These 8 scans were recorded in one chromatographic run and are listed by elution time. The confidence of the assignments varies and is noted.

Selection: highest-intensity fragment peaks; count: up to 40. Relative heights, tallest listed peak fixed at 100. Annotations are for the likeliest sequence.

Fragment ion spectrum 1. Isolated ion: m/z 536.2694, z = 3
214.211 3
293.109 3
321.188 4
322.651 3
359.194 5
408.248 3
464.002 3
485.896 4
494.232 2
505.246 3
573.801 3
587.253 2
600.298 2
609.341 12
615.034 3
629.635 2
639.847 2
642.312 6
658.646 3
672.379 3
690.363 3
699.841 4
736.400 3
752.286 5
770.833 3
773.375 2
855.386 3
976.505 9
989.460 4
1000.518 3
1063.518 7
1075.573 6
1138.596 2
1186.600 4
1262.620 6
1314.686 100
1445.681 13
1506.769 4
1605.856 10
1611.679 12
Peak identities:
976.51: y9
1075.57: y10
573.80: y11++
1314.69: y13
293.11: b2
Peptide candidates:
1) YEPAAVSEQGDKKGK, probable, 90%
Modifications: none; Chemical formula: C69H111N19O25; Bonds covered: 4 of 14; Protein match: Sodium/potassium-transporting ATPase subunit alpha-1 (ATP1A1, P05023)

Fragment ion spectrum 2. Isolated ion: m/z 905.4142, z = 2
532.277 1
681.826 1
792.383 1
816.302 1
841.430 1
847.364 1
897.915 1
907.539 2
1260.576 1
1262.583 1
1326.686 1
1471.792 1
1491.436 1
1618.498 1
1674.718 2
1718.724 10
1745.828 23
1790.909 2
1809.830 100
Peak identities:
532.28: y4
1260.58: y11
1809.83: parent
Peptide candidates:
1) HM[Oxidation]KHPQGDM[Oxidation]IAEDIR, possible, 60%

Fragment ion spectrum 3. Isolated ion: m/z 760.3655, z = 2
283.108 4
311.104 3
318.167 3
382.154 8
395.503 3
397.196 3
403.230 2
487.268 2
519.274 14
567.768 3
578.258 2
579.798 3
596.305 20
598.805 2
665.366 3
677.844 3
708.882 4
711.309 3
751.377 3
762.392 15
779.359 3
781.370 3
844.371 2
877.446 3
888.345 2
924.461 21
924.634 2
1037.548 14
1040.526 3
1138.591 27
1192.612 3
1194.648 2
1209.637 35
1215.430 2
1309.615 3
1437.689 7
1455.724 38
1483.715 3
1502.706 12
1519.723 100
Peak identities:
519.27: y4
924.46: y7
1037.55: y8
1138.59: y9
1209.64: y10
311.10: b2
1192.61: y10-NH3
677.84: y11-H2O++
578.26: b5-H2O
1309.62: b11-CH4SO
283.11: a2
1519.72: parent
Peptide candidates:
1) M[Oxidation]YATIYELKEDK, probable, 90%
Modifications: oxidation on M1; Chemical formula: C68H106N14O23S; Bonds covered: 5 of 11; Protein match: Neutrophil gelatinase-associated lipocalin (LCN2, P80188)

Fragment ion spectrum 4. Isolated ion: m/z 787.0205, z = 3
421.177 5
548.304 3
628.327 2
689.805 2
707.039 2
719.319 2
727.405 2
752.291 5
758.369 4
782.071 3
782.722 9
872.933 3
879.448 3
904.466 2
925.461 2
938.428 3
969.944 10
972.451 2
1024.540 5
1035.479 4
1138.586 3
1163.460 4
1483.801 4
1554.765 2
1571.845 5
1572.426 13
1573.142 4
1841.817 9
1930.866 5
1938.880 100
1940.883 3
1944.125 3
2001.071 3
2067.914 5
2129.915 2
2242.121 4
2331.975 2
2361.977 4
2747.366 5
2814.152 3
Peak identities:
1841.82: y15
1938.88: y16
969.94: y16++
2067.91: y17
421.18: b4
Peptide candidates:
1) SGFEPPGDIEFEDYTQPM[Oxidation]KR, possible, 60%

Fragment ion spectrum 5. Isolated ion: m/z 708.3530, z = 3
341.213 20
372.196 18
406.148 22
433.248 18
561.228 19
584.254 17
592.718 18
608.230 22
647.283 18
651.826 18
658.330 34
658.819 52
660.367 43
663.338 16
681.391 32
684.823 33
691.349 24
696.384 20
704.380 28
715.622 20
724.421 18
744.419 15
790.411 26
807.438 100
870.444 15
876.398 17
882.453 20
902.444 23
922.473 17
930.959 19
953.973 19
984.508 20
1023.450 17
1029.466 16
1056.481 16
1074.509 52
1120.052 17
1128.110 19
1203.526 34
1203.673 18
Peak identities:
660.37: y6
807.44: y7
930.96: y16++
902.44: b7
1074.51: b9
1203.53: b10
658.82: b11++
790.41: y7-NH3
1056.48: b9-H2O
Peptide candidates:
1) YVLHM[Oxidation]IEDGEIFASINQK, probable, 90%
Modifications: oxidation on M5; Chemical formula: C95H147N23O30S; Bonds covered: 6 of 17; Protein match: COP9 signalosome complex subunit 3 (COPS3, Q9UNS2)

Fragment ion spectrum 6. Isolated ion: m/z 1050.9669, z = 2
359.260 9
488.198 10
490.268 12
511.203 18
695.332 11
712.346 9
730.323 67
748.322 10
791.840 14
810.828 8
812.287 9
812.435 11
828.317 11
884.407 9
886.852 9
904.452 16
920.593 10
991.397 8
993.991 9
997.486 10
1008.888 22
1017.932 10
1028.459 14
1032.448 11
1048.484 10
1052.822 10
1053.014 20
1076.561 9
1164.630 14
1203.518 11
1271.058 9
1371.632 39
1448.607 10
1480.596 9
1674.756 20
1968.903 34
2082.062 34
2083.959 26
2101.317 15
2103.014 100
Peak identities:
1371.63: y13
730.32: b7
Peptide candidates:
1) ELGDDSLPAEGYM[Oxidation]GFSLGAR, possible, 60%

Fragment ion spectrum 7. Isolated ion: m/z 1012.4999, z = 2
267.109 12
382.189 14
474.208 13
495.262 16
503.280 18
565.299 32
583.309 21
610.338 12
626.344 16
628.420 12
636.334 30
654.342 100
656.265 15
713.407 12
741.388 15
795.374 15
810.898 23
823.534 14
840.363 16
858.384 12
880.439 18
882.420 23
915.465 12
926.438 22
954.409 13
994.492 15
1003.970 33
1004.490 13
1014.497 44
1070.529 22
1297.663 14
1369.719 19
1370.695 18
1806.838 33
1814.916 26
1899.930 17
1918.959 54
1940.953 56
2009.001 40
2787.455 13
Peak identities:
503.28: y5
1370.70: y13
583.31: b6
654.34: b7
880.44: b9
1918.96: b19
565.30: b6-H2O
636.33: b7-H2O
626.34: a7
Peptide candidates:
1) GLSPLDAPELDGLDQVGQIS, probable, 90%
Modifications: none; Chemical formula: C87H142N22O33; Bonds covered: 5 of 19; Protein match: Liprin-beta-2 (PPFIBP2, Q8ND30)

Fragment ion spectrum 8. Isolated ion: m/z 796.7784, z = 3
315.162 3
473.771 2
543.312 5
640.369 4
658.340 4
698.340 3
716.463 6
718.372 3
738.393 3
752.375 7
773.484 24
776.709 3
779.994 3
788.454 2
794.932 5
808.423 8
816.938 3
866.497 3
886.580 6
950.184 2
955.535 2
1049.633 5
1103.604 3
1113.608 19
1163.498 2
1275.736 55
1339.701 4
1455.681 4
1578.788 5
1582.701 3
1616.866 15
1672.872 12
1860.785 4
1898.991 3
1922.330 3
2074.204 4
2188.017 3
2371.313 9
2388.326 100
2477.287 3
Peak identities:
716.46: y6
773.48: y7
886.58: y8
1049.63: y9
1275.74: y11
2074.20: y18
315.16: b3
658.34: b6
1113.61: b10
1339.70: b12
808.42: b14++
1672.87: b15
2388.33: parent
Peptide candidates:
1) GKETELKVEVPEYLGPLLFVK, probable, 90%
Modifications: none; Chemical formula: C113H182N24O32; Bonds covered: 7 of 20; Protein match: Polyunsaturated fatty acid lipoxygenase ALOX15 (ALOX15, P16050)

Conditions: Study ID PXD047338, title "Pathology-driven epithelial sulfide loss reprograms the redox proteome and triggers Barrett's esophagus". Taxonomy: Homo sapiens. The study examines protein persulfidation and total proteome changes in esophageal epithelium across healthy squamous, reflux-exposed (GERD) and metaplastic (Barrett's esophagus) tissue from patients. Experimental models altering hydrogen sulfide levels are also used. The sample: material: esophageal biopsy. Proteolysis: trypsin. MS/MS acquired on timsTOF Pro 2.